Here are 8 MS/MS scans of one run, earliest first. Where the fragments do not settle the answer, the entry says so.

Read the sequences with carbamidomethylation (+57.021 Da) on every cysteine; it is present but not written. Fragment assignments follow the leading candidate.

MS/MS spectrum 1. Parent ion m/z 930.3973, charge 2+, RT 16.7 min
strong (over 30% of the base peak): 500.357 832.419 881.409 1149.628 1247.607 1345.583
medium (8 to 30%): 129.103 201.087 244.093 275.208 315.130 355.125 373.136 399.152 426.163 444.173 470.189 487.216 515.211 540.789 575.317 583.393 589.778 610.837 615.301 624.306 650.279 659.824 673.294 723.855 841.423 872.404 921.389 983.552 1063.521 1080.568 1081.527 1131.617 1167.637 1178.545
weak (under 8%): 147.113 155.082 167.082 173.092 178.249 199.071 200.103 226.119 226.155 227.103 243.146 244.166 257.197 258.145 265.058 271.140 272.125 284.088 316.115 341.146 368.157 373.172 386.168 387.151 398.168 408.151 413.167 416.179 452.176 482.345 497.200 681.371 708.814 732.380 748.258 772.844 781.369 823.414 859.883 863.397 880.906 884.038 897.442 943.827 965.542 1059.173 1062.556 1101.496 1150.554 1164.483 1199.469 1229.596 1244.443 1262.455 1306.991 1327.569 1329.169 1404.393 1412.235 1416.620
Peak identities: y1+ 147.113 | y2+ 275.208 | y4+ 500.357 | y5+ 681.371 | y7+ 897.442 | y9+ 1081.527 | y11+ 1345.583 | y11++ 673.294 | y12+ 1416.620 | y12++ 708.814 | y14++ 772.844 | b2+ 201.087 | b3+ 316.115 | b4+ 373.136 | b5+ 444.173 | b6+ 515.211 | y1-H2O+ 129.103 | y2-H2O+ 257.197 | y4-H2O+ 482.345 | y5-H3PO4+ 583.393 | y9-H3PO4+ 983.552 | y9-H2O+ 1063.521 | y10-H3PO4+ 1150.554 | y11-H3PO4+ 1247.607 | y11-H2O+ 1327.569 | y11-H3PO4++ 624.306 | y12-H3PO4++ 659.824 | y14-H3PO4++ 723.855 | y15-H3PO4++ 781.369 | b4-H2O+ 355.125 | b5-H2O+ 426.163 | b6-H2O+ 497.200 | b13-H3PO4+ 1262.455 | a2+ 173.092 | a5+ 416.179 | a6+ 487.216 | parent-H3PO4++ 881.409 | parent-H2O++ 921.389 | internal GAA 200.103 | internal PK 226.155 | internal DGA 244.093 | internal PS(+79.97) 265.058 | internal PSS 272.125 | internal DGAA 315.130
Proposed sequence: AEDGAAPS(+79.97)PSSET(+79.97)PKKK (prob. 0.98)
Precursor error: +2.7 ppm | Organism: Mus musculus

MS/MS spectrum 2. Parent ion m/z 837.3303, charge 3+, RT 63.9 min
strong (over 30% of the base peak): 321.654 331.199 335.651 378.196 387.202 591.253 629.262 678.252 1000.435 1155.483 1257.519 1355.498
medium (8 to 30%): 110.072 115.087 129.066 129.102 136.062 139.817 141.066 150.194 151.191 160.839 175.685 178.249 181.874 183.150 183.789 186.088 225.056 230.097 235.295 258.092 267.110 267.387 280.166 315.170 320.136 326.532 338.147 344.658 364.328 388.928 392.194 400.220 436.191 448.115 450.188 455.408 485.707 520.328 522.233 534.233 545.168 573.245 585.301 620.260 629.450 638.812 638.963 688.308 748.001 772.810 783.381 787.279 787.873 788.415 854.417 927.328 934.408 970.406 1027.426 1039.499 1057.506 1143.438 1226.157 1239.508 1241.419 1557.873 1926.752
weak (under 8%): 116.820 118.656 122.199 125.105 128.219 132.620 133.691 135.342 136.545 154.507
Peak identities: y3+ 331.199 | y12+ 1355.498 | y12++ 678.252 | b2+ 267.110 | b3+ 338.147 | b5+ 522.233 | b8++ 450.188 | b9+ 970.406 | b9++ 485.707 | b10+ 1027.426 | b11+ 1155.483 | y1-H2O+ 129.102 | y4-H3PO4+ 400.220 | y6-H3PO4+ 585.301 | y10-H3PO4+ 1000.435 | y11-NH3+ 1241.419 | y12-H3PO4+ 1257.519 | y12-H3PO4++ 629.262 | b3-H2O+ 320.136 | b6-H3PO4+ 591.253 | b7-H3PO4+ 688.308 | b7-H3PO4++ 344.658 | b11-H3PO4+ 1057.506 | internal AG 129.066 | internal GQ 186.088 | internal PC-CO 230.097 | internal PC 258.092 | internal CGDD 448.115 | internal PCGDD 545.168 | imm(H) 110.072
Proposed sequence: HEAPSS(+79.97)PLAGQPCGDDQNAS(+79.97)PSK (prob. 0.98)
Precursor error: +2.9 ppm | Organism: Mus musculus

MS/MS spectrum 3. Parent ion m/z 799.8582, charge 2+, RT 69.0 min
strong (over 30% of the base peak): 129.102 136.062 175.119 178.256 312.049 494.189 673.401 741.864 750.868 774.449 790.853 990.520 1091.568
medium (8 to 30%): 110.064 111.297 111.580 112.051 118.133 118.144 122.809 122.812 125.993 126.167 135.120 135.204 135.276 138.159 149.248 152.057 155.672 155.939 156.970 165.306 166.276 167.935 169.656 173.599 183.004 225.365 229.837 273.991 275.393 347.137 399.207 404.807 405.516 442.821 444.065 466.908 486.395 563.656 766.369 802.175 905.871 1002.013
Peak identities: y1+ 175.119 | y6+ 673.401 | y7+ 774.449 | y9+ 990.520 | y10+ 1091.568 | parent-H3PO4++ 750.868 | parent-H2O++ 790.853
Proposed sequence: QPS(+79.97)DTSETTGLVQR (prob. 0.85)
Precursor error: +2.1 ppm | Organism: Mus musculus

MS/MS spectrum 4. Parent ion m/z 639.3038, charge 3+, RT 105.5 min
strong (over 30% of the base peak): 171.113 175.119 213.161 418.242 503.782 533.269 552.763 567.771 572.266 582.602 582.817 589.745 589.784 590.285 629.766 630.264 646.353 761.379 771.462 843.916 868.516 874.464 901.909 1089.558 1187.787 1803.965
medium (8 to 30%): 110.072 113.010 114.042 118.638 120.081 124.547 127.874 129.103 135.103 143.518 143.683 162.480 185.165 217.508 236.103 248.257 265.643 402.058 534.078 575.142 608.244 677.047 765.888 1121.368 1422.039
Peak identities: y1+ 175.119 | y4+ 418.242 | y5+ 533.269 | y6+ 646.353 | y7+ 761.379 | y8+ 874.464 | y11+ 1089.558 | y17+++ 582.602 | y18++ 901.909 | b2+ 171.113 | imm(H) 110.072
Proposed sequence: LGPSS(+79.97)PAHSGALDLDGVSR (prob. 0.75); LGPS(+79.97)SPAHSGALDLDGVSR (prob. 0.25)
Too few site-determining ions to place the modification firmly.
Organism: Mus musculus

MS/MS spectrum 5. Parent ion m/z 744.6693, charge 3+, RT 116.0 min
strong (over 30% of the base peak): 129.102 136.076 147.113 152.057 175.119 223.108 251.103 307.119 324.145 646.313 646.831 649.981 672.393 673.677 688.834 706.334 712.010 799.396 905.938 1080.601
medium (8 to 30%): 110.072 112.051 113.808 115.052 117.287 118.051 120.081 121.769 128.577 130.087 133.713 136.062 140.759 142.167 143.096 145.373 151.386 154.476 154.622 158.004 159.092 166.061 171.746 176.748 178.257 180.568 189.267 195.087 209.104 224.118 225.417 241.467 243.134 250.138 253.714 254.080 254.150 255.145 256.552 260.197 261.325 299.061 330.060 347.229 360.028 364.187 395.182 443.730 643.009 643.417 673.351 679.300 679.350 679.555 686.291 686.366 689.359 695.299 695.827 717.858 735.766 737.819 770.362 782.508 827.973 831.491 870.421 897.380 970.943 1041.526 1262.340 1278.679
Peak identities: y1+ 147.113 | y2+ 260.197 | y3+ 347.229 | y6+ 672.393 | y13++ 737.819 | b2+ 324.145 | b3+ 395.182 | y1-H2O+ 129.102 | y1-NH3+ 130.087 | y13-H3PO4++ 688.834 | y14-H3PO4++ 770.362 | y16-H3PO4++ 870.421 | y17-H3PO4++ 905.938 | parent-H3PO4+++ 712.010 | internal SLY 364.187 | imm(H) 110.072 | imm(Y) 136.076 | imm(W) 159.092
Proposed sequence: WHASLYPASGRS(+79.97)S(+79.97)PVESLK (prob. 0.50); WHASLYPAS(+79.97)GRSS(+79.97)PVESLK (prob. 0.30); WHASLYPAS(+79.97)GRS(+79.97)SPVESLK (prob. 0.05)
Too few site-determining ions to place the modification firmly.
Organism: Mus musculus

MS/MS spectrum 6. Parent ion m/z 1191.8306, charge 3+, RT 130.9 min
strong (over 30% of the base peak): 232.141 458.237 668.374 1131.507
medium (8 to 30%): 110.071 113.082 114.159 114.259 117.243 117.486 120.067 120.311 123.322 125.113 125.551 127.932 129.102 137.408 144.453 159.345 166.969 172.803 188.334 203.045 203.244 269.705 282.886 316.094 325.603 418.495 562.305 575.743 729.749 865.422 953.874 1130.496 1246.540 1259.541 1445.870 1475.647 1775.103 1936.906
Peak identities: y2+ 232.141 | y4+ 458.237 | y6+ 668.374 | y10+ 1131.507 | y11+ 1246.540 | y13+ 1475.647 | b10+ 1130.496 | b11+ 1259.541
Proposed sequence: EAALEDRESEEVS(+79.97)DSELEQTDSCTDPLPEGR (prob. 0.50); EAALEDRESEEVSDS(+79.97)ELEQTDSCTDPLPEGR (prob. 0.40)
Too few site-determining ions to place the modification firmly.
Organism: Mus musculus

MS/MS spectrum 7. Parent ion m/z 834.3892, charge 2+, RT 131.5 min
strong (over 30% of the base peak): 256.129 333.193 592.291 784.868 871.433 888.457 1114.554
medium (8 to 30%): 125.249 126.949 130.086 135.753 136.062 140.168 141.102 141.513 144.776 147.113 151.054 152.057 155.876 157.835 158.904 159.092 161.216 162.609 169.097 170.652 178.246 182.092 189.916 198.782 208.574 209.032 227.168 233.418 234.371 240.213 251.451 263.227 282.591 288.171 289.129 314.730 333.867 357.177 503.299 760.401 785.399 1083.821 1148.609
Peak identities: y1+ 147.113 | y2+ 333.193 | y4+ 503.299 | y6+ 760.401 | y7+ 888.457 | y9+ 1114.554 | y1-NH3+ 130.086 | y7-NH3+ 871.433 | y10-H3PO4++ 592.291 | b2-H2O+ 169.097 | b3-H2O+ 256.129 | parent-H3PO4++ 785.399 | imm(W) 159.092
Proposed sequence: VSSLS(+79.97)PEQEQGLWK (prob. 0.95)
Precursor error: +2.1 ppm | Organism: Mus musculus

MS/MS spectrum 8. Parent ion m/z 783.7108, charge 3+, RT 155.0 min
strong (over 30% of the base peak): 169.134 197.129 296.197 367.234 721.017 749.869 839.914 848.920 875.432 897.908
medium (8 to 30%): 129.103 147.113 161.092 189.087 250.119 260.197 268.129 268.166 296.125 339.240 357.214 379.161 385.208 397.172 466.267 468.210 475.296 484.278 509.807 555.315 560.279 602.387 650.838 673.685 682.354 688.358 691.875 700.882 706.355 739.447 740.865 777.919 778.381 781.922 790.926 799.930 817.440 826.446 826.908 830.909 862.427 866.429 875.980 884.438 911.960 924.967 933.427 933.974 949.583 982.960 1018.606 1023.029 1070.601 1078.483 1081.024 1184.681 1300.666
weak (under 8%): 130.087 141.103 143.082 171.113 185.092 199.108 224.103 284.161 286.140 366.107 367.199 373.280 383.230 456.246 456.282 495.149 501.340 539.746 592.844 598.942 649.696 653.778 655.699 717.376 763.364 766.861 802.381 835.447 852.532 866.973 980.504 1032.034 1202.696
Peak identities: y1+ 147.113 | y2+ 260.197 | y3+ 373.280 | y4+ 501.340 | y5+ 602.387 | y6+ 739.447 | y7+ 852.532 | y8+ 949.583 | y8++ 475.296 | y11+ 1300.666 | y11++ 650.838 | y15++ 897.908 | y16++ 933.427 | y17++ 982.960 | y19++ 1081.024 | y19+++ 721.017 | b2+ 189.087 | b3+ 286.140 | b4+ 385.208 | b5+ 484.278 | b6+ 555.315 | y1-H2O+ 129.103 | y1-NH3+ 130.087 | y9-H3PO4+ 1018.606 | y9-H3PO4++ 509.807 | y11-H3PO4+ 1202.696 | y12-H2O++ 706.355 | y13-H3PO4++ 749.869 | y15-H3PO4++ 848.920 | y16-H3PO4++ 884.438 | y17-H3PO4++ 933.974 | y19-H3PO4++ 1032.034 | b3-H2O+ 268.129 | b4-H2O+ 367.199 | b5-H2O+ 466.267 | a2+ 161.092 | a4+ 357.214 | a5+ 456.282 | internal VAP 268.166 | internal SPV 284.161 | internal PVV 296.197 | internal PTS(+79.97) 366.107 | internal PVVA 367.234 | internal SPVV 383.230 | internal PTS(+79.97)E 495.149
Proposed sequence: TSPVVAPTS(+79.97)EPSS(+79.97)PLHTQLLK (prob. 0.95)
Precursor error: +1.7 ppm | Organism: Mus musculus

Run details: The material is from Mus musculus. The protease used was trypsin. Data acquired on LTQ Orbitrap Elite.